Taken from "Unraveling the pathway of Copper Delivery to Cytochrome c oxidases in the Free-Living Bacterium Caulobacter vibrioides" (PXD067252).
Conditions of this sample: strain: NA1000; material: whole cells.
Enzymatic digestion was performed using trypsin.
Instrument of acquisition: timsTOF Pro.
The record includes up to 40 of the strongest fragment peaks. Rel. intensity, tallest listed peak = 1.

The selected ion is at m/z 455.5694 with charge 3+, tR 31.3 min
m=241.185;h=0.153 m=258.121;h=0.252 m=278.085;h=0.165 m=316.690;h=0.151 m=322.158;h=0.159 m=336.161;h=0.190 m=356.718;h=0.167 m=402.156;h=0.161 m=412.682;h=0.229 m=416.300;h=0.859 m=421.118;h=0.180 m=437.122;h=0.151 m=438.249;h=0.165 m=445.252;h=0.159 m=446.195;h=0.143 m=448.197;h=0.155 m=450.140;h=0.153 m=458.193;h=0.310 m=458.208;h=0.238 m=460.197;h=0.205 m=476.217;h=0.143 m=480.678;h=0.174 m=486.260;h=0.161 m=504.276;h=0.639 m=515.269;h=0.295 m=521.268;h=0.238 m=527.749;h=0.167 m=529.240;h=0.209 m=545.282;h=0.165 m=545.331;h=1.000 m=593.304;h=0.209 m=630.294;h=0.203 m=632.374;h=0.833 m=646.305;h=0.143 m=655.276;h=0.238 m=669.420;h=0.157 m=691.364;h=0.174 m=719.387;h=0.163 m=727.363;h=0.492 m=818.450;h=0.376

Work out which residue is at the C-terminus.
Lysine (K)

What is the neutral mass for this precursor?
The calculation (m/z − 1.00728) × 3 returns 1363.686 Da.

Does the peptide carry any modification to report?
Modifications to report: none.

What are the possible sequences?
QFEAAWSEIRK
Conf.: 0.99

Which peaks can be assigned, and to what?
258.121 -> b2-H2O, 316.690 -> y5^2, 416.300 -> y3, 445.252 -> y7^2, 458.208 -> b4-H2O, 476.217 -> b4, 529.240 -> b5-H2O, 545.282 -> y9^2, 545.331 -> y4, 632.374 -> y5, 818.450 -> y6

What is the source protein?
Cyclopropane-fatty-acyl-phospholipid synthase (CCNA_01494, A0A0H3C6R6), residues 366 to 376.

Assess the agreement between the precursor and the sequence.
m/z calculated: 455.5701. Resulting error: -1.5 ppm.